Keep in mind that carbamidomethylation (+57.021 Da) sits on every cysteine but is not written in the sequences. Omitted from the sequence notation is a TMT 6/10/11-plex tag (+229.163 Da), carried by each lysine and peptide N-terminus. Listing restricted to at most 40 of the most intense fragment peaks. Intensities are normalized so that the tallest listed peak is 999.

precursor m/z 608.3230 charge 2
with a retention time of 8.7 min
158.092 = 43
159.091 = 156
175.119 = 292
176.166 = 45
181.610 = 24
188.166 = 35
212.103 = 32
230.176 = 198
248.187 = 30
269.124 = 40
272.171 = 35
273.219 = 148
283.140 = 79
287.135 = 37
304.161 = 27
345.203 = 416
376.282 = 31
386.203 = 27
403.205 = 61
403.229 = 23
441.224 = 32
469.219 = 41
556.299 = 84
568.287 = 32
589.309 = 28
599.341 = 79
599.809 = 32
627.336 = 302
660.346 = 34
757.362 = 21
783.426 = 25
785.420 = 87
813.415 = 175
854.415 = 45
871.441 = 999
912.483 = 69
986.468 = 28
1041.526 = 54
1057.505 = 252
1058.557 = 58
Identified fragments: 158.09 y1-NH3+; 159.09 immonium W; 175.12 y1+; 212.10 int PN; 283.14 int PNA; 287.14 y2-NH3+; 304.16 y2+; 345.20 b1+; 386.20 y3-NH3+; 403.23 y3+; 469.22 int PNAW; 556.30 b3+; 568.29 int PNAWV; 589.31 y4+; 599.81 parent-NH3++; 627.34 b4+; 660.35 y5+; 757.36 y6-NH3+; 785.42 a5+; 813.42 b5+; 854.42 y7-NH3+; 871.44 y7+; 912.48 b6+; 1041.53 b7+
Best hit: DPNAWVER
Assignment confidence: high
Close rivals: none found
PTMs: only the fixed ones
Precursor mass error: +5.6 ppm
Protein match: Beta-galactosidase (lacZ, Q8X685)
Protein positions: 803-810
Organism: Escherichia coli
Precursor neutral mass: 1214.631 Da
Cleavage: one end was not made by the enzyme

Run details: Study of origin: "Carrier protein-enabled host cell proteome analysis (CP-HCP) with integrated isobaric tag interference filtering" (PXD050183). The sample was taken from Escherichia coli. Recorded for this sample: strain: DH5-alpha; material: cell lysate digest; medium: LB broth. enzyme=trypsin. Data were collected with HCD fragmentation on Orbitrap Fusion.